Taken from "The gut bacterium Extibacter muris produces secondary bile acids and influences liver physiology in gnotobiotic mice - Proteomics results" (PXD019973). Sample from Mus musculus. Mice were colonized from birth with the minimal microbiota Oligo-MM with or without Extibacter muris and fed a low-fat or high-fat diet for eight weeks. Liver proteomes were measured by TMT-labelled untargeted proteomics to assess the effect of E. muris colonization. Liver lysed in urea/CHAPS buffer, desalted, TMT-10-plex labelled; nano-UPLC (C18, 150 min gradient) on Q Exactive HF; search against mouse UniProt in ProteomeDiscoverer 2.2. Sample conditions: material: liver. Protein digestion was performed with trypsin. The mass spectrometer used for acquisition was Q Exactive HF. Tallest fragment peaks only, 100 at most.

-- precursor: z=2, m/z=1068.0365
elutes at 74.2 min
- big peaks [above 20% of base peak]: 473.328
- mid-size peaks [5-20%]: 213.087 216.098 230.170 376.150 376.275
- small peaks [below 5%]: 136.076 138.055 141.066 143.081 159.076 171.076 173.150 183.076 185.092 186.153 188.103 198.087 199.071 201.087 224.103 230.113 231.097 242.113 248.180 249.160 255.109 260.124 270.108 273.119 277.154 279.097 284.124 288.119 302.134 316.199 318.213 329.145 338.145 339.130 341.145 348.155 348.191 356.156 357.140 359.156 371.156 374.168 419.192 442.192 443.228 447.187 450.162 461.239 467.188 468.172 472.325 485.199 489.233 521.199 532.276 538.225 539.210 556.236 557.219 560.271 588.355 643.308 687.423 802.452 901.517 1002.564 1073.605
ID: NTGTEAPDYLATVDVDPK(tmt)
Posterior probability: 0.99
Other candidates: nothing close
Chemical formula: C90[13C]4H148N21[15N]O34; Monoisotopic mass: 2134.0633 Da; Error: -2.3 ppm; Explained intensity: 82%; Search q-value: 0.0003; Neutral mass: 2134.058 Da; Residues the ladder does not order: N1-T2, E5-L10
Fragment annotation: immonium Y 136.076, internal-TG-H2O 141.066, internal-TG 159.076, internal-EA-H2O 183.076, internal-PD-CO 185.092, a2 188.103, b2-H2O 198.087, b2-NH3 199.071, internal-EA 201.087, internal-PD 213.087, b2 216.098, intact tag 230.170, internal-TE 231.097, internal-TGT-H2O 242.113, internal-YL-CO 249.160, b3-H2O 255.109, internal-TGT 260.124, internal-GTE-H2O 270.108, b3 273.119, internal-YL 277.154, internal-DY 279.097, internal-APD 284.124, internal-GTE 288.119, internal-TEA 302.134, internal-YLA 348.191, b4-H2O 356.156, b4-NH3 357.140, internal-GTEA 359.156, b4 374.168, internal-PDY 376.150, y1 376.275, internal-APDY 447.187, y2 473.328, b5-H2O 485.199, internal-PDYL 489.233, b6-H2O 556.236, b6-NH3 557.219, internal-PDYLA 560.271, y3 588.355, y4 687.423, y5 802.452, y6 901.517, y7 1002.564, y8 1073.605